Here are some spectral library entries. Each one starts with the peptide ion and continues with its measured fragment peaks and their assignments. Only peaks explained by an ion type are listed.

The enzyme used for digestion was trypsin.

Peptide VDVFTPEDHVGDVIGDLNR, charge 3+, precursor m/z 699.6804
<pre>
#1 110.071 = 53 (immonium H)
#2 120.081 = 173 (immonium F)
#3 171.113 = 40 (internal-IG)
#4 175.119 = 90 (y1)
#5 187.108 = 305 (a2)
#6 215.102 = 587 (b2)
#7 219.149 = 142 (internal-VF-CO)
#8 221.128 = 54 (internal-FT-CO)
#9 247.143 = 120 (internal-VF)
#10 249.122 = 80 (internal-FT)
#11 253.092 = 57 (internal-DH)
#12 286.175 = 44 (a3)
#13 314.170 = 291 (b3)
#14 342.129 = 127 (internal-PED)
#15 348.190 = 55 (internal-VFT)
#16 362.170 = 77 (internal-DVF)
#17 402.245 = 337 (y3)
#18 463.217 = 49 (internal-DVFT)
#19 479.187 = 142 (internal-PEDH)
#20 517.271 = 64 (y4)
#21 574.293 = 413 (y5)
#22 578.254 = 146 (internal-PEDHV)
#23 597.813 = 142 (y11++)
#24 655.326 = 93 (y12++)
#25 687.377 = 323 (y6)
#26 719.847 = 56 (y13++)
#27 759.370 = 84 (y14-H2O++)
#28 759.866 = 94 (y14-NH3++)
#29 768.374 = 999 (y14++)
#30 786.445 = 267 (y7)
#31 809.894 = 118 (y15-H2O++)
#32 818.898 = 382 (y15++)
#33 883.429 = 100 (y16-H2O++)
#34 892.432 = 164 (y16++)
#35 901.473 = 102 (y8)
#36 941.965 = 56 (y17++)
#37 942.468 = 82 (y17++ isotope)
#38 958.493 = 859 (y9)
#39 999.480 = 79 (y18++)
#40 1057.562 = 352 (y10)
#41 1194.622 = 141 (y11)
#42 1309.648 = 79 (y12)
#43 1535.741 = 117 (y14)
</pre>
ID confidence: almost certain, 99%

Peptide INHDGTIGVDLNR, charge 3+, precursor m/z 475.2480
<pre>
#1 110.071 = 269 (immonium H)
#2 158.092 = 113 (y1-NH3)
#3 175.119 = 643 (y1)
#4 272.136 = 107 (y2-NH3)
#5 289.162 = 130 (y2)
#6 402.245 = 481 (y3)
#7 517.272 = 999 (y4)
#8 620.278 = 218 (b6-H2O)
#9 638.284 = 247 (b6)
#10 673.360 = 709 (y6)
#11 808.393 = 127 (b8)
</pre>
ID confidence: almost certain, 99%

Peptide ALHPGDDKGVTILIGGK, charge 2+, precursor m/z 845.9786
<pre>
#1 110.071 = 440 (immonium H)
#2 129.102 = 103 (y1-H2O)
#3 130.086 = 23 (y1-NH3)
#4 147.112 = 47 (y1)
#5 204.134 = 76 (y2)
#6 215.138 = 55 (internal-TI)
#7 235.118 = 112 (internal-HP)
#8 261.155 = 359 (y3)
#9 304.176 = 340 (b3-H2O)
#10 322.187 = 999 (b3)
#11 374.240 = 195 (y4)
#12 385.134 = 23 (internal-PGDD)
#13 487.324 = 153 (y5)
#14 513.229 = 42 (internal-PGDDK)
#15 591.288 = 20 (b6)
#16 593.813 = 37 (b12-H2O++)
#17 594.314 = 44 (b12-H2O++ isotope)
#18 600.405 = 47 (y6)
#19 602.817 = 51 (b12++)
#20 603.320 = 65 (b12++ isotope)
#21 636.856 = 20 (y13++)
#22 659.359 = 48 (b13++)
#23 685.386 = 324 (y14++)
#24 701.454 = 73 (y7)
#25 706.314 = 47 (b7)
#26 744.912 = 192 (y15-H2O++)
#27 753.916 = 360 (y15++)
#28 857.543 = 70 (y9)
#29 985.642 = 77 (y10)
#30 990.496 = 47 (b10)
#31 1100.661 = 36 (y11)
#32 1101.669 = 42 (y11 isotope)
#33 1204.624 = 64 (b12)
#34 1272.708 = 88 (y13)
#35 1317.709 = 57 (b13)
#36 1318.717 = 65 (b13 isotope)
#37 1369.766 = 655 (y14)
#38 1430.796 = 49 (b14)
</pre>
ID confidence: almost certain, 99%

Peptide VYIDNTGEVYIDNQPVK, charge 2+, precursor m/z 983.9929
<pre>
#1 129.102 = 54 (y1-H2O)
#2 130.086 = 44 (y1-NH3)
#3 136.075 = 501 (immonium Y)
#4 147.113 = 167 (y1)
#5 216.098 = 62 (internal-NT)
#6 229.118 = 49 (internal-ID)
#7 230.077 = 43 (internal-DN)
#8 235.144 = 812 (a2)
#9 263.139 = 999 (b2)
#10 331.125 = 67 (internal-DNT)
#11 343.234 = 636 (y3)
#12 358.135 = 70 (internal-DNQ)
#13 392.181 = 156 (internal-YID)
#14 454.265 = 68 (y4-NH3)
#15 491.249 = 63 (b4)
#16 506.224 = 55 (internal-YIDN)
#17 585.336 = 409 (y5)
#18 700.363 = 439 (y6)
#19 813.444 = 299 (y7)
#20 875.379 = 64 (b8-NH3)
#21 959.487 = 48 (y8-NH3)
#22 976.508 = 810 (y8)
#23 1075.576 = 393 (y9)
#24 1204.619 = 126 (y10)
#25 1261.639 = 631 (y11)
#26 1362.688 = 270 (y12)
#27 1476.730 = 204 (y13)
#28 1574.726 = 60 (y14-NH3)
#29 1591.755 = 293 (y14)
</pre>
ID confidence: almost certain, 99%

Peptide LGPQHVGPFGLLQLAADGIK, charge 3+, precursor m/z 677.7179
<pre>
#1 101.071 = 79 (immonium Q)
#2 110.071 = 74 (immonium H)
#3 120.081 = 111 (immonium F)
#4 129.102 = 119 (y1-H2O)
#5 130.086 = 103 (y1-NH3)
#6 143.118 = 125 (a2)
#7 147.112 = 191 (y1)
#8 171.112 = 108 (b2)
#9 214.154 = 61 (internal-LQ-CO)
#10 226.118 = 70 (internal-PQ)
#11 242.149 = 281 (internal-LQ)
#12 302.149 = 59 (internal-GPF)
#13 315.129 = 107 (internal-AADG)
#14 317.217 = 507 (y3)
#15 399.228 = 199 (y8-H2O++)
#16 432.243 = 169 (y4)
#17 467.250 = 109 (b9++)
#18 495.760 = 397 (b10++)
#19 503.281 = 382 (y5)
#20 519.267 = 155 (internal-PQHVG)
#21 533.282 = 135 (b5)
#22 552.302 = 301 (b11++)
#23 574.318 = 971 (y6)
#24 604.356 = 68 (a6)
#25 632.350 = 316 (b6)
#26 672.875 = 65 (b13++)
#27 687.402 = 999 (y7)
#28 689.366 = 240 (b7)
#29 797.448 = 148 (y8-H2O)
#30 798.434 = 575 (y8-NH3)
#31 815.460 = 762 (y8)
#32 928.544 = 487 (y9)
#33 933.493 = 157 (b9)
#34 962.517 = 76 (a10)
#35 990.513 = 639 (b10)
#36 1075.602 = 141 (a11)
#37 1098.648 = 95 (y11)
#38 1103.597 = 620 (b11)
#39 1216.682 = 204 (b12)
#40 1399.788 = 73 (y14)
</pre>
ID confidence: almost certain, 99%